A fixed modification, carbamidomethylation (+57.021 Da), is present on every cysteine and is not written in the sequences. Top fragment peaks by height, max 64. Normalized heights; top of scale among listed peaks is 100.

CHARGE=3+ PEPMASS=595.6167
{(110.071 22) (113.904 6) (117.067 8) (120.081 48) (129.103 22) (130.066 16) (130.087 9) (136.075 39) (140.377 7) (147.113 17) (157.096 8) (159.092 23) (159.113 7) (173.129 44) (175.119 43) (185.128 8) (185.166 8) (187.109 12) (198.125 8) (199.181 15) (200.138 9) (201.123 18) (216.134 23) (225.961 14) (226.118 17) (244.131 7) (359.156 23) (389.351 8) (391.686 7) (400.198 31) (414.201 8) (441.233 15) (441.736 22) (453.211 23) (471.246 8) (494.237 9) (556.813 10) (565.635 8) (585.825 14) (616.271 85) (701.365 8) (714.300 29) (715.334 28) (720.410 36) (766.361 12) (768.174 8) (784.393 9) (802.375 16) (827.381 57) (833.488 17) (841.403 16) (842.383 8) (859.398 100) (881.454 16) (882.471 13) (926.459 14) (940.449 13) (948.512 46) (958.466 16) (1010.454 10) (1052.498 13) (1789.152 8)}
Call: FGHGEWLVGSVYYDR - 99%
Modified residues: none
Molecular formula: C84H113N21O23
Precursor mass error: -2.0 ppm
Share of listed intensity explained: 54%
Backbone bonds with an ion: 8 of 14
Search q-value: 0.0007
Precursor neutral mass: 1783.828 Da
Order not fixed by the main ion series: F1-W6, Y13-D14
Peak assignments: 110.07 (imm H), 120.08 (imm F), 129.10 (internal VG-CO), 136.08 (imm Y), 157.10 (internal VG), 159.09 (imm W), 159.11 (internal SV-CO), 175.12 (y1), 187.11 (internal SV), 226.12 (internal VGS-H2O), 244.13 (internal VGS), 414.20 (b7++), 453.21 (y3), 616.27 (y4), 714.30 (b6), 715.33 (y5), 802.38 (y6), 827.38 (b7), 842.38 (y7-NH3), 859.40 (y7), 926.46 (b8), 940.45 (y8-H2O), 958.47 (y8), 1052.50 (b10-H2O)

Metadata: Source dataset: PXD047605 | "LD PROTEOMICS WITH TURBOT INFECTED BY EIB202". Organism: Scophthalmus maximus. Experimental condition: material: liver lipid droplets; time: 48 hours post-injection; treatment: PBS injection (control). Digestion: trypsin. How were the spectra acquired? On Q Exactive HF, using HCD.